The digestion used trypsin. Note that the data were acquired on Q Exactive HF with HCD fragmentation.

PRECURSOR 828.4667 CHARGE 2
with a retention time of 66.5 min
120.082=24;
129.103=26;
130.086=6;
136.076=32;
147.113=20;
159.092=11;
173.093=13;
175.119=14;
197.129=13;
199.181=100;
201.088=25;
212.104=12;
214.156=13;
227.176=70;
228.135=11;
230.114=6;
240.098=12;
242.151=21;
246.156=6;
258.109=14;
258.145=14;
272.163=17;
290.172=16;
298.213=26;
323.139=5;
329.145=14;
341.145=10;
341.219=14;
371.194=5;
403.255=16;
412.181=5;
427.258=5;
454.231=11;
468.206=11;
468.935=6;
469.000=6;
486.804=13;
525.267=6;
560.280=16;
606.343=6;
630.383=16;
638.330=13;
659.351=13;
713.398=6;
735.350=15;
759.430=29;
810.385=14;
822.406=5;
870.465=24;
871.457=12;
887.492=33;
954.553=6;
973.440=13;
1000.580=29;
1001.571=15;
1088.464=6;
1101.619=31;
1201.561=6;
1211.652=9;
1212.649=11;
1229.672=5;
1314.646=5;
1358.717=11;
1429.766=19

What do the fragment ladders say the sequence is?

Precursor record: m/z 828.4667 | charge 2+ | neutral mass 1654.919 Da.

y series, C-terminal end first, starting from the mass of water plus a proton (19.018):
y1 147.113: +128.095 = K
y2 290.172: +143.059 = E(+14.02)
y3 403.255: +113.083 = L/I
y5 630.383: +227.128 = a gap that could be A + R, or L/I + N, or Q + V
y6 759.430: +129.047 = E
y7 887.492: +128.062 = Q
y8 1000.580: +113.088 = L/I
y9 1101.619: +101.039 = T
y10 1229.672: +128.053 = Q
y11 1358.717: +129.045 = E
y12 1429.766: +71.049 = A
Last y -> MH+ (whole peptide): 226.16 = tentatively L/I + L/I

The b-ion series, read from the N-terminus, with a start of 1.007 (one proton):
b2 227.176: +226.169 = tentatively L/I + L/I
b3 298.213: +71.037 = A
b4 427.258: +129.045 = E

From these steps alone: {226.169}AEQTLQE{227.128}LE(me)K. Read L as L or I.

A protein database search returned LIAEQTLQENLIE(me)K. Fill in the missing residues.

LI weighs 226.168, for the gap of 226.169.
NL weighs 227.127, for the gap of 227.128.
Total: 1654.914 Da calculated, 1654.919 Da from the precursor.

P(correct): 0.90
Annotated peaks: 199.181 (a(2)), 227.176 (b(2)), 887.492 (y(7)), 1101.619 (y(9)), 759.430 (y(6)), 1000.580 (y(8)), 298.213 (b(3)), 129.103 (y(1)-H2O), 201.088 (int(AE)), 870.465 (y(7)-NH3), 242.151 (int(LQ)), 147.113 (y(1)), 1429.766 (y(12)), 272.163 (y(2)-H2O), 630.383 (y(5)), 403.255 (y(3)), 290.172 (y(2)), 329.145 (int(AEQ)), 258.109 (int(EQ)), 341.219 (int(NLI)), 214.156 (int(LQ-CO)), 173.093 (int(AE-CO)), 212.104 (int(QT-H2O)), 240.098 (int(EQ-H2O)), 228.135 (int(NL)), 1358.717 (y(11)), 1212.649 (y(10)-NH3), 1211.652 (y(10)-H2O), 130.086 (y(1)-NH3), 606.343 (y(10)-H2O++), 230.114 (int(QT)), 1229.672 (y(10)), 427.258 (b(4)), 371.194 (int(LQE))